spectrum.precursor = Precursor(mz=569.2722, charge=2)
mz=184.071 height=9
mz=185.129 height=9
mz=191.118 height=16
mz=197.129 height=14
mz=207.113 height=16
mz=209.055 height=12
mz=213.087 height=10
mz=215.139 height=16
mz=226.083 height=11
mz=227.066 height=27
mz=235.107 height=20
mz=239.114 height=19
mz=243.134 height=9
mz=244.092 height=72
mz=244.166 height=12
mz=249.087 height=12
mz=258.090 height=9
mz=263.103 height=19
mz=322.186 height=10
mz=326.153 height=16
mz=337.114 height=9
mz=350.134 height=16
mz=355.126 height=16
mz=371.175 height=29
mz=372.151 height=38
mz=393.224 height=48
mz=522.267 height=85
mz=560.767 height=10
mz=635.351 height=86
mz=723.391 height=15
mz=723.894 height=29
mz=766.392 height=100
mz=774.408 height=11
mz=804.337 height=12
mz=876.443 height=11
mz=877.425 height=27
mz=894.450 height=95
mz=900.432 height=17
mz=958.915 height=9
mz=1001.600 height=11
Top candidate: DQQMIEAFR
Match confidence: firm, 99%
Mods: none
Monoisotopic mass: 1136.5284 Da
Precursor error: +1.2 ppm
Share of listed intensity explained: 64%
Bond coverage: 6 of 8
Protein: Peptidyl-prolyl cis-trans isomerase SurA (surA, Q8KAA2)
Marked peaks: 215.139 internal-IE-CO, 226.083 b2-H2O, 227.066 b2-NH3, 243.134 internal-IE, 244.092 b2, 322.186 y2, 355.126 b3-NH3, 372.151 b3, 393.224 y3, 522.267 y4, 635.351 y5, 766.392 y6, 876.443 y7-H2O, 877.425 y7-NH3, 894.450 y7

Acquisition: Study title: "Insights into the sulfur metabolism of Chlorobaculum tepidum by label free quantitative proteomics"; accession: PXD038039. Species of origin: Chlorobaculum tepidum TLS. Sample conditions: material: whole cell lysate; time: 20 hours post incubation. The digest was prepared with trypsin. Fragmentation was carried out by HCD.